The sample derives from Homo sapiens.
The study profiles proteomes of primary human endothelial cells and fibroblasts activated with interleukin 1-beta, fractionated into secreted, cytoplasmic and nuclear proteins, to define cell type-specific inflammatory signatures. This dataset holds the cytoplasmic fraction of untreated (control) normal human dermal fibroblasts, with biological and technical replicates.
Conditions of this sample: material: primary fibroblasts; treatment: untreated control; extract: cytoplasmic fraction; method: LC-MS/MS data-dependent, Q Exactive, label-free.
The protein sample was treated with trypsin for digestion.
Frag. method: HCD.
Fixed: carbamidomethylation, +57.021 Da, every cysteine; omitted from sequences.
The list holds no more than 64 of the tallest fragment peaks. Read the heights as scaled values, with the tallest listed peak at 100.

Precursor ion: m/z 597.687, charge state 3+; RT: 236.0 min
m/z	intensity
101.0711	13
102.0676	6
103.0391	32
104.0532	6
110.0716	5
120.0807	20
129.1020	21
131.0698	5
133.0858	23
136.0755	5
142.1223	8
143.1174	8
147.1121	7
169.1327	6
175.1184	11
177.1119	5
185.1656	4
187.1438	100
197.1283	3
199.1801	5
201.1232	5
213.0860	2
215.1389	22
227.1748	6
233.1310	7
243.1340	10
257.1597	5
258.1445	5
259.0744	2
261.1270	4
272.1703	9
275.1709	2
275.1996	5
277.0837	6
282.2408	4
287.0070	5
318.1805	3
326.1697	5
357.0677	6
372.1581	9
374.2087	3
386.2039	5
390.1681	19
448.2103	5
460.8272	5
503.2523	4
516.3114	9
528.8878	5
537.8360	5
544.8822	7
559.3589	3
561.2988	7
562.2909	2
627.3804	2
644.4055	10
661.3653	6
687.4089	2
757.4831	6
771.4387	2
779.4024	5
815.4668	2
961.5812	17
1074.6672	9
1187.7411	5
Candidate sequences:
* TILEM(ox)LLGFLKLQQK [near certain, 99%]
Share of listed intensity explained: 63%; Backbone bonds with an ion: 9 of 14; From protein: MMS19 nucleotide excision repair protein homolog (MMS19, Q96T76); Position in protein: 412-426; Protein's organism: Homo sapiens; Neutral mass: 1790.039 Da; Order not fixed by the main ion series: T1-I2, L3-M5, G8-F9, L12-Q13
Peak labels: 101.0711: immonium Q | 104.0532: immonium M | 120.0807: immonium F | 129.1020: y1-H2O | 147.1121: y1 | 187.1438: a2 | 197.1283: b2-H2O | 199.1801: int IL-CO | 215.1389: b2 | 227.1748: int IL | 233.1310: int M(ox)L-CO | 243.1340: int LE | 257.1597: y2-H2O | 258.1445: y2-NH3 | 259.0744: int EM(ox)-H2O | 261.1270: int M(ox)L | 275.1709: y2 | 277.0837: int EM(ox) | 318.1805: int LGF | 372.1581: int LEM(ox)-H2O | 374.2087: int M(ox)LL | 386.2039: y3-NH3 | 390.1681: int LEM(ox) | 503.2523: int ILEM(ox) | 516.3114: y4 | 537.8360: y9²⁺ | 627.3804: y5-NH3 | 644.4055: y5 | 757.4831: y6 | 961.5812: y8 | 1074.6672: y9 | 1187.7411: y10